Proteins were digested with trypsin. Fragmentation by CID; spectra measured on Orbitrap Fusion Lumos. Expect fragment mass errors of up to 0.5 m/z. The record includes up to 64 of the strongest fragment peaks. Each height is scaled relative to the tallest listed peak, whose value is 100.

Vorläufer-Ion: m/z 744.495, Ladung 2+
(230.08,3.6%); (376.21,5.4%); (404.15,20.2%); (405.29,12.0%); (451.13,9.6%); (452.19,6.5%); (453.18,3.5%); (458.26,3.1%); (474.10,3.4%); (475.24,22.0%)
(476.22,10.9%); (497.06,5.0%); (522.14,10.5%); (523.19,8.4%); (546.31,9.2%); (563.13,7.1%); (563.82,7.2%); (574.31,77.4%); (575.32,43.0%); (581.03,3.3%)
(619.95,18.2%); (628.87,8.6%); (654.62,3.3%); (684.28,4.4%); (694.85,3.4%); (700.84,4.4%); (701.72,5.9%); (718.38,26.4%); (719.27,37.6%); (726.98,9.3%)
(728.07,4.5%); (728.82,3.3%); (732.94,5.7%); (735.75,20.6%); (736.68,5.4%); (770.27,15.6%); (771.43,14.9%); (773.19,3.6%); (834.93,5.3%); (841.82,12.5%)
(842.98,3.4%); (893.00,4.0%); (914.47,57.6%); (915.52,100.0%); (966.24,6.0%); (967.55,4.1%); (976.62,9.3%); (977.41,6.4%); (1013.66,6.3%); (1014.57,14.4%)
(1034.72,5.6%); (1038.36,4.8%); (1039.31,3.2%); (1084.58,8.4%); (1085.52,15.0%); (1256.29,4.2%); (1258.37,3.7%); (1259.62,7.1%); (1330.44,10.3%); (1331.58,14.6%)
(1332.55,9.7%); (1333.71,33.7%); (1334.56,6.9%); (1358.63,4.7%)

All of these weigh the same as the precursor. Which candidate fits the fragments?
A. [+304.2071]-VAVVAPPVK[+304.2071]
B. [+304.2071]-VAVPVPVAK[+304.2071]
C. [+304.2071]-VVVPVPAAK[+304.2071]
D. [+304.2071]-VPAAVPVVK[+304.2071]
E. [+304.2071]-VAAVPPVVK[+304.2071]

B. How many b and y ions does each candidate match? 9 for A, 12 for B, 5 for C, 3 for D and 6 for E.

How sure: 95%
Ions assigned: 574.31 = b3; 914.47 = y6; 718.38 = y4; 475.24 = b2; 404.15 = b1; 770.27 = b5; 522.14 = y2; 451.13 = y1; 546.31 = a3; 1084.58 = y8; 1013.66 = y7; 376.21 = a1